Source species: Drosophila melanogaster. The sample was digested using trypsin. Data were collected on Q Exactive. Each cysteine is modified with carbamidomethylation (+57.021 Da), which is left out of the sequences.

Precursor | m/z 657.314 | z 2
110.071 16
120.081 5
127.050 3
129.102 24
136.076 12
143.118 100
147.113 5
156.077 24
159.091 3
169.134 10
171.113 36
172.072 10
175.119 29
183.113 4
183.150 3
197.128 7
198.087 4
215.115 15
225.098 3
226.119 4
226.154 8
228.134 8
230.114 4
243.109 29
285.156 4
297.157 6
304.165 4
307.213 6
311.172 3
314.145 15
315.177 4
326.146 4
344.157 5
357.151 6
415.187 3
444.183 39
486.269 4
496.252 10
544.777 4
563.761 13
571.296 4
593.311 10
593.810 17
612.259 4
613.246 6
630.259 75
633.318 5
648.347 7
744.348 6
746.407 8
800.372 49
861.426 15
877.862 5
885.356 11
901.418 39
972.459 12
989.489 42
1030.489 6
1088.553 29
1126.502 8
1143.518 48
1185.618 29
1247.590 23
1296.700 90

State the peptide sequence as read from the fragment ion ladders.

The precursor at m/z 657.314 with charge 2+ has a neutral mass of 1312.613 Da.

y series, C-terminal end first, starting from the mass of water plus a proton (19.018):
y1 156.077: +137.059 = H
y2 243.109: +87.032 = S
y3 357.151: +114.042 = N
y4 444.183: +87.032 = S
y5 630.259: +186.076 = W
y7 800.372: +170.113 = perhaps A + V, or G + L/I (order unknown)
y8 901.418: +101.046 = T
y9 972.459: +71.041 = A
y ion 1143.518: +171.059 = perhaps G + N (order unknown)
From: last y ion; to: whole peptide (MH+); difference: 170.10 = perhaps A + V, or G + L/I (order unknown)

b ions, from the N-terminus, starting at a proton (1.007):
b2 171.113: +170.106 = perhaps A + V, or G + L/I (order unknown)
b3 228.134: +57.021 = G
b4 285.156: +57.022 = G

Given the precursor mass, the b ion at 285.156 and the y ion at 972.459 break bonds that are 57.01 apart: G

Putting the steps together: {170.106}GGGAT{170.113}WSNSH. This is not a full sequence.

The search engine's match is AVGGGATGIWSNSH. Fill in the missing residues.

AV weighs 170.106, for the gap of 170.106.
GI weighs 170.106, for the gap of 170.113.
The whole peptide comes to 1312.616 Da, against 1312.613 measured.

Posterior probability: 99%
Ion assignments: y1 156.077 | y2 243.109 | y3 357.151 | y4 444.183 | y5 630.259 | y7 800.372 | y8 901.418 | y9 972.459 | y12 1143.518 | b2 171.113 | b3 228.134 | b4 285.156 | y2-H2O 225.098 | b7-H2O 496.252 | a2 143.118 | internal-GGG 172.072 | internal-GAT 230.114 | immonium H 110.071 | immonium W 159.091